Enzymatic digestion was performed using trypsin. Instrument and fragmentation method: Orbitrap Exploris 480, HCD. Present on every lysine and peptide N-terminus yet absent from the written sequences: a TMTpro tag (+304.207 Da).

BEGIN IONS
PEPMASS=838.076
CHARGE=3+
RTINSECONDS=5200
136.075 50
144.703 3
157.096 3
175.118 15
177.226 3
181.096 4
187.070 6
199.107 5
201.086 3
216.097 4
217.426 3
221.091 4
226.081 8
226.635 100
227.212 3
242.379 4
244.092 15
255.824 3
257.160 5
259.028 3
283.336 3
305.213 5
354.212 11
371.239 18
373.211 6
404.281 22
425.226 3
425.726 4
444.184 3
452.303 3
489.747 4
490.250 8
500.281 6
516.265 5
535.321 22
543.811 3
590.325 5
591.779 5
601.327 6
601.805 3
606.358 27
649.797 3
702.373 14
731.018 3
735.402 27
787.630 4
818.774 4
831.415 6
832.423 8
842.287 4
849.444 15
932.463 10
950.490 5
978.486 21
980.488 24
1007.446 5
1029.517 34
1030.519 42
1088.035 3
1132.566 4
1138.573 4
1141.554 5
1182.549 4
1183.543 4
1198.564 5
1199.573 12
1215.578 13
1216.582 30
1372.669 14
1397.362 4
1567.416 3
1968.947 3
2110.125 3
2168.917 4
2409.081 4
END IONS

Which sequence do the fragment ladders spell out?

At charge 3+, a precursor m/z of 838.076 gives a neutral mass of 2511.206 Da.

From the C-terminus, the y series, with water plus one proton (19.018) as its origin:
y1 175.118: +156.100 = R
y3 371.239: +196.121 = possibly P + V (order not shown)
y4 500.281: +129.042 = E
y5 601.327: +101.046 = T
y6 702.373: +101.046 = T
y7 831.415: +129.042 = E
y8 932.463: +101.048 = T
y9 1029.517: +97.054 = P
y? 1215.578: +186.061 = possibly W, or A + D, or E + G (order not shown)
MH+ exceeds the last y ion by 1296.64, corresponding to a gap (residues unknown)

b ions read from the N-terminal end; the starting point is a proton (1.007):
b1 404.281: +403.274 = V with the terminal +304.21
b2 535.321: +131.040 = M
b3 606.358: +71.037 = A
b4 735.402: +129.044 = E
b5 849.444: +114.042 = N
b6 978.486: +129.042 = E
b7 1141.554: +163.068 = Y
b8 1198.564: +57.010 = G

Across the two ladders, b 1198.564 to the complement of y 1215.578: 99.08 = V

The steps fix VMAENEYGV[186.061 Da]PTETTE[196.121 Da]R, where a mass stands for residues that they leave open.

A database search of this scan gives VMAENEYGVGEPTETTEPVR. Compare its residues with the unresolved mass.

- GE: calculated 186.064, observed 186.061
- PV: calculated 196.121, observed 196.121
The peptide's calculated mass is 2511.212 Da.

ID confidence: 99%
Identified fragments: 136.075: immonium Y | 157.096: GV internal | 175.118: y1+ | 181.096: PT-H2O internal | 187.070: GE internal | 199.107: PT internal | 201.086: AE internal | 216.097: EN-CO internal | 221.091: YG internal | 226.081: EN-H2O internal | 244.092: EN internal | 257.160: y2-NH3+ | 305.213: whole tag | 354.212: y3-NH3+ | 371.239: y3+ | 404.281: b1+ | 500.281: y4+ | 535.321: b2+ | 601.327: y5+ | 606.358: b3+ | 702.373: y6+ | 735.402: b4+ | 831.415: y7+ | 832.423: b5-NH3+ | 849.444: b5+ | 932.463: y8+ | 950.490: a6+ | 978.486: b6+ | 1029.517: y9+ | 1030.519: y9+ 13C | 1141.554: b7+ | 1198.564: b8+ | 1215.578: y11+